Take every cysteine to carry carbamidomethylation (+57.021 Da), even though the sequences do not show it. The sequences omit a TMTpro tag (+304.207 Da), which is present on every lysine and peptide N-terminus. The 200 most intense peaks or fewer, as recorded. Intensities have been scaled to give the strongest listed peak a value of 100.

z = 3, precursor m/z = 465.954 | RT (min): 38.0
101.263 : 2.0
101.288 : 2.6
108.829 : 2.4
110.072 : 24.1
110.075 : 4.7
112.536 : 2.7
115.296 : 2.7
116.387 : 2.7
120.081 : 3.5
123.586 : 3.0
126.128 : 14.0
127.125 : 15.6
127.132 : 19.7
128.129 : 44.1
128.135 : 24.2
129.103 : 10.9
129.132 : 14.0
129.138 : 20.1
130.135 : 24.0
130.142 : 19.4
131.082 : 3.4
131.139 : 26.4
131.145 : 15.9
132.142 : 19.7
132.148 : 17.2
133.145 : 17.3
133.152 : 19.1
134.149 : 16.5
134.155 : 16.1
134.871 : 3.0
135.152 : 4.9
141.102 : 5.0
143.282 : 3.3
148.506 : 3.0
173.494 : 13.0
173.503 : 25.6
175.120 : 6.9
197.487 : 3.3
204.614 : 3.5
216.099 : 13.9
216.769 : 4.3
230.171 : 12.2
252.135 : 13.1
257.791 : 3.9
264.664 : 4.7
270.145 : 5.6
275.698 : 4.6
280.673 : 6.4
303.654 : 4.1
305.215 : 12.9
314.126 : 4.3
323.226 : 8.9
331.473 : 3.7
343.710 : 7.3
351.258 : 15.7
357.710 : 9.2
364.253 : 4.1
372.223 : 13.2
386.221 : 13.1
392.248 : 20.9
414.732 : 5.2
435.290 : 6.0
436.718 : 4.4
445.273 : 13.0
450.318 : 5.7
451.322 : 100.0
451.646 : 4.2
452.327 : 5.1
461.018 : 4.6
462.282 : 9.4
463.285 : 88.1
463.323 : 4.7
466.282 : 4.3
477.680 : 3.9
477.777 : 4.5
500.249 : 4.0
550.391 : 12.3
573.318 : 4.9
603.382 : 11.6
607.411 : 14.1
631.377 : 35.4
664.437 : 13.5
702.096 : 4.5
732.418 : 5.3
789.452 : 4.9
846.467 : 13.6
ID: SAPATGGVK
Estimated confidence: 99%
Modifications: only the fixed ones; Molecular formula: C49[13C]14H108N12[15N]4O18; Theoretical neutral mass: 1394.8379 Da; Backbone bonds with an ion: 7 of 8; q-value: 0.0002; Order not fixed by the main ion series: P3-A4
Fragment matches: 451.322 = y1, 550.391 = y2, 275.698 = y2²⁺, 607.411 = y3, 664.437 = y4, 392.248 = b1, 463.285 = b2, 631.377 = b4, 732.418 = b5, 789.452 = b6, 846.467 = b7, 445.273 = b2-H2O, 364.253 = a1, 435.290 = a2, 603.382 = a4, 216.099 = internal TGG, 252.135 = internal PAT-H2O, 270.145 = internal PAT, 305.215 = whole tag, 126.128 = tag reporter, 127.125 = tag reporter, 127.132 = tag reporter, 128.129 = tag reporter, 128.135 = tag reporter, 129.132 = tag reporter, 129.138 = tag reporter, 130.135 = tag reporter, 130.142 = tag reporter, 131.139 = tag reporter, 131.145 = tag reporter, 132.142 = tag reporter, 132.148 = tag reporter, 133.145 = tag reporter, 133.152 = tag reporter, 134.149 = tag reporter, 134.155 = tag reporter, 135.152 = tag reporter, 452.327 = y1+i

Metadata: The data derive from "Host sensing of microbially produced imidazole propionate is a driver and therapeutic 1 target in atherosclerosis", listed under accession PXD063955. This one is from Mus musculus. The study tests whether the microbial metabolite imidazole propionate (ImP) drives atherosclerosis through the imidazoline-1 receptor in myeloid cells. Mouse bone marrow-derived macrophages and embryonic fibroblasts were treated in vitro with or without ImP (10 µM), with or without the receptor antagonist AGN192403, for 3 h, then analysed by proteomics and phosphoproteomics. The sample was digested using trypsin. For these measurements the instrument was Orbitrap Fusion and fragmentation was done by HCD.